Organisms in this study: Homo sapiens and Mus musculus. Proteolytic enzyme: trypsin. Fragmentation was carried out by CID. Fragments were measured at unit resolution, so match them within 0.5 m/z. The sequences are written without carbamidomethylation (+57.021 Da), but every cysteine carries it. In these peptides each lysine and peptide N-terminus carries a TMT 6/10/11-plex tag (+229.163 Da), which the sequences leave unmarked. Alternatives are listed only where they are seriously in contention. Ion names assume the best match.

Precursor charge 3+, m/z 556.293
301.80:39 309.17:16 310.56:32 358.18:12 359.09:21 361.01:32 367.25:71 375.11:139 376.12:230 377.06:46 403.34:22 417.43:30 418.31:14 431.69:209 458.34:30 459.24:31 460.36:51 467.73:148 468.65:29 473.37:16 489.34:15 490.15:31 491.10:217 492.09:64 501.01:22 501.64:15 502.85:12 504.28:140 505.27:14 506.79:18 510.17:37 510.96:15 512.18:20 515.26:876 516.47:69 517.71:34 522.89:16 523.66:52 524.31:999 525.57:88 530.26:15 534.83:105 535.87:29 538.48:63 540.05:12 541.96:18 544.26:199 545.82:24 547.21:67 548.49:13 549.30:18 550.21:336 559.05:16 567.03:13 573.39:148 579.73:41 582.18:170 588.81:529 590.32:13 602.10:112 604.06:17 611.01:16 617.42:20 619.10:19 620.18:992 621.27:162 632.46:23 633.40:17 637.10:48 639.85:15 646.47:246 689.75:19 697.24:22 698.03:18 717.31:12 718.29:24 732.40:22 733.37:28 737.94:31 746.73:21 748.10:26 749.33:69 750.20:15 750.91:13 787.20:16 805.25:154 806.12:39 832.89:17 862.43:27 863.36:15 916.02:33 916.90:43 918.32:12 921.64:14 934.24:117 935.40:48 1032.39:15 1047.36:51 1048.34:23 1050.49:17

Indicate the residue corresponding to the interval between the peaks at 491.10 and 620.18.
The distance between the peaks is 129.08, which fits the residue mass of glutamate (E), 129.04.

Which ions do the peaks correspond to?
524.31 = b7²⁺ | 620.18 = y3 | 515.26 = b7-H2O²⁺ | 588.81 = b8²⁺ | 550.21 = parent-H2O³⁺ | 646.47 = b9²⁺ | 376.12 = y1 | 491.10 = y2 | 621.27 = y3 isotope | 467.73 = b6²⁺ | 934.24 = b6 | 602.10 = y3-H2O | 492.09 = y2 isotope | 1047.36 = b7 | 935.40 = b6 isotope | 377.06 = y1 isotope | 733.37 = y4 | 718.29 = b4 | 1048.34 = b7 isotope

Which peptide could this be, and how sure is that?
DIMEDTIEDK
How sure: almost certain, 99%
Close rivals: none in contention